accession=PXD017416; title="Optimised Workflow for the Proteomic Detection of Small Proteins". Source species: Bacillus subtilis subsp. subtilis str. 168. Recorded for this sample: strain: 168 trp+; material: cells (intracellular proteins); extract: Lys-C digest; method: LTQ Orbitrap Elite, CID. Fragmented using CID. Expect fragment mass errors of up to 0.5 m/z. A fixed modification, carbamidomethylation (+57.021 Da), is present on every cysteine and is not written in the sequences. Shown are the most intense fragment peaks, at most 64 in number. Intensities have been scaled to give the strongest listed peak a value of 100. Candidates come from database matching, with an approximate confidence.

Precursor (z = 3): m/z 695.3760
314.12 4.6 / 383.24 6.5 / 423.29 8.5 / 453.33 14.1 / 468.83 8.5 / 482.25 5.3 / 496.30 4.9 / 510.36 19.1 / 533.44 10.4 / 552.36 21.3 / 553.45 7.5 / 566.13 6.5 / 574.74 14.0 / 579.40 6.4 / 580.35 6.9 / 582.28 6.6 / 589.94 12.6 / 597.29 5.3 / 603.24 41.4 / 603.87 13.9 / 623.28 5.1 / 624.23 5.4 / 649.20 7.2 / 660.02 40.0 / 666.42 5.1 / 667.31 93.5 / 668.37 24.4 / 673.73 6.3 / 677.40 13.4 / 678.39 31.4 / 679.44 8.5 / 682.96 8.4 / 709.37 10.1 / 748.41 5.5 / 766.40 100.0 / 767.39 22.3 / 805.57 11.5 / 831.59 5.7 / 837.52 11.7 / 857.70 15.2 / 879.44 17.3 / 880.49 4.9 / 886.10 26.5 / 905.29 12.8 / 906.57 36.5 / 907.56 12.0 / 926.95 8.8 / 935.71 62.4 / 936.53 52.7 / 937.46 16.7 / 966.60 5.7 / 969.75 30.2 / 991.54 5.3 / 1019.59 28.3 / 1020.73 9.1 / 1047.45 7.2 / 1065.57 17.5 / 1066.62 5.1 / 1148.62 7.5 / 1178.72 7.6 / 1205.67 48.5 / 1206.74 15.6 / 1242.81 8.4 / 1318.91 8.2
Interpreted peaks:
ion	m/z
y6	766.40
y5	667.31
y17²⁺	935.71
y8	936.53
b12	1205.67
b12²⁺	603.24
b13²⁺	660.02
b9	906.57
b7-H2O	678.39
b18²⁺	969.75
b10	1019.59
y16²⁺	886.10
y5 isotope	668.37
y6 isotope	767.39
y4	552.36
b10²⁺	510.36
y9	1065.57
y7	879.44
y8 isotope	937.46
b12 isotope	1206.74
y15²⁺	857.70
b11²⁺	574.74
b17²⁺	905.29
y10²⁺	589.94
b9 isotope	907.56
y9²⁺	533.44
b14²⁺	709.37
b10 isotope	1020.73
y8²⁺	468.83
y3	423.29
b7-H2O isotope	679.44
b13	1318.91
y10	1178.72
b11	1148.62
y4 isotope	553.45
y9-H2O	1047.45
b6-H2O	579.40
b16²⁺	831.59
y6-H2O	748.41
b6	597.29
y9 isotope	1066.62
y7 isotope	880.49
b3	314.12
Leading candidate: TIVGPEVPLIEGLVDEFEK (secure, 99%)
Mods: none
Chemical formula: C96H154N20O31
Theoretical neutral mass: 2083.1089 Da
Error: -1.3 ppm
Share of listed intensity explained: 85%
Bonds covered: 14 of 18
Protein match: Phosphoribosylamine--glycine ligase (purD, P12039)
Position in protein: 66-84
Taxon: Bacillus subtilis
Peptide ends: one end was not made by the enzyme